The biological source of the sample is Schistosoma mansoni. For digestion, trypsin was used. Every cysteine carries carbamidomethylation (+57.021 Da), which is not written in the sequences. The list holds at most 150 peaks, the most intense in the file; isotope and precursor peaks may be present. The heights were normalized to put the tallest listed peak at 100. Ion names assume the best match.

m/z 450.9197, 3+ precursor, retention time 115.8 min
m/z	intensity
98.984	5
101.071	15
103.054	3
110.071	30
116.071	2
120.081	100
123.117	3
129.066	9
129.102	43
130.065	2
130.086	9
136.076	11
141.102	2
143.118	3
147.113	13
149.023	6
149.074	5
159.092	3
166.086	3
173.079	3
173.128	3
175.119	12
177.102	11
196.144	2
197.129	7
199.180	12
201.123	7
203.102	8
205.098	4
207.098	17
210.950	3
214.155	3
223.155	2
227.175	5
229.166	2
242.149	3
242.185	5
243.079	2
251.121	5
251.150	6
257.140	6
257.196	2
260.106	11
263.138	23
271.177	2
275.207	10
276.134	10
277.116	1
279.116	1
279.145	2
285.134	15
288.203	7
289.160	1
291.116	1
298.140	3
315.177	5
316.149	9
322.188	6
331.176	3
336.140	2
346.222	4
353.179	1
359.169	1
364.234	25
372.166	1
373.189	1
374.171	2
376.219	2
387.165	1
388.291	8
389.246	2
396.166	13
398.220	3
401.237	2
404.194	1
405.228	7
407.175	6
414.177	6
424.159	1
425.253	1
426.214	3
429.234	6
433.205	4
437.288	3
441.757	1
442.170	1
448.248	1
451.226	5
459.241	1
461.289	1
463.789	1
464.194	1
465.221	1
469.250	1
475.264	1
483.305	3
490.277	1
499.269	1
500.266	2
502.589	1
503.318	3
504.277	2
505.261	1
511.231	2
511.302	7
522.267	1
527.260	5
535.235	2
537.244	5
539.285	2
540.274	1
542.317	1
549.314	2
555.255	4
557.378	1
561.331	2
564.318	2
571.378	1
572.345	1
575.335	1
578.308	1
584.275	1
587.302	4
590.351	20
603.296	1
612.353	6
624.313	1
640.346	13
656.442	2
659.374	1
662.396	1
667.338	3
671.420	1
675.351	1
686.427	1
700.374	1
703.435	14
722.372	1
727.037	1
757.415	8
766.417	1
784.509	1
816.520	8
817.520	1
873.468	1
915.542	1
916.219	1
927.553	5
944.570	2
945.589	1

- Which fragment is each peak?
  y1 +K 147.11, y2 +K 275.21, y3 +I 388.29, y4 +D 503.32, y5 +S 590.35, y6 +I 703.44, y7 +I 816.52, y8 +Q 944.57, b2 +AG 129.07, b3 +F 276.13, b4 +M 407.18, b5 +Q 535.24, y1-H2O 129.10, y1-NH3 130.09, y2-H2O 257.20, y5-H2O 572.35, y8-NH3 927.55, y8-H2O 2+ 463.79, a2 101.07, internal ISD-H2O 298.14, internal ISD 316.15, internal GFM 336.14, internal MQI 373.19, internal IISD 429.23, internal GFMQ 464.19, imm. F 120.08, y7 isotope 817.52

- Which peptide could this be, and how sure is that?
  AGFMQIISDIKK [99%]

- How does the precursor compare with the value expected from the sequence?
  The mass error is -0.3 ppm, as the calculated m/z is 450.9198.